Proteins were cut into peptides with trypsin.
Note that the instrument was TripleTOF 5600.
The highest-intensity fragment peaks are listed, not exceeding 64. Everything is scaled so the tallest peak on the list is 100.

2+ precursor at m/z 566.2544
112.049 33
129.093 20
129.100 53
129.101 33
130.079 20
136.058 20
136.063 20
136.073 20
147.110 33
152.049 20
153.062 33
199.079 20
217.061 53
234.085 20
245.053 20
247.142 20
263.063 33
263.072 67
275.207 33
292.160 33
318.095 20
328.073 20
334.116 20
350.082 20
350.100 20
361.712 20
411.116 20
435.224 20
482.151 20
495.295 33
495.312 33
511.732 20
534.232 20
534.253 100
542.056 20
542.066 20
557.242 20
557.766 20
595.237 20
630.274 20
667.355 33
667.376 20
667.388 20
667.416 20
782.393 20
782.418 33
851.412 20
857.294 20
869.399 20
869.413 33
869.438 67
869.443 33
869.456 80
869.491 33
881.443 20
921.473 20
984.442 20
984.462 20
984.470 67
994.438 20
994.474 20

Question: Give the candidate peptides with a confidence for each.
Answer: {"M(ox)DSDTAGYKK": "99%"}

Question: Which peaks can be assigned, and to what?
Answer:
- y2, 275.207
- y4, 495.295
- y6, 667.376
- y7, 782.393
- y8, 869.438
- y8++, 435.224
- y9, 984.462
- b2, 263.072
- b3, 350.100
- b8, 857.294
- y1-H2O, 129.101
- y8-H2O, 851.412
- precursor-CH4SO++, 534.253
- precursor-H2O++, 557.242
- DSD internal, 318.095
- Imm-Y, 136.073

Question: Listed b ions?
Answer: b2, b3 and b8.

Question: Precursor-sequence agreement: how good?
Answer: The theoretical value, m/z 566.2530, yields a relative error of +2.5 ppm.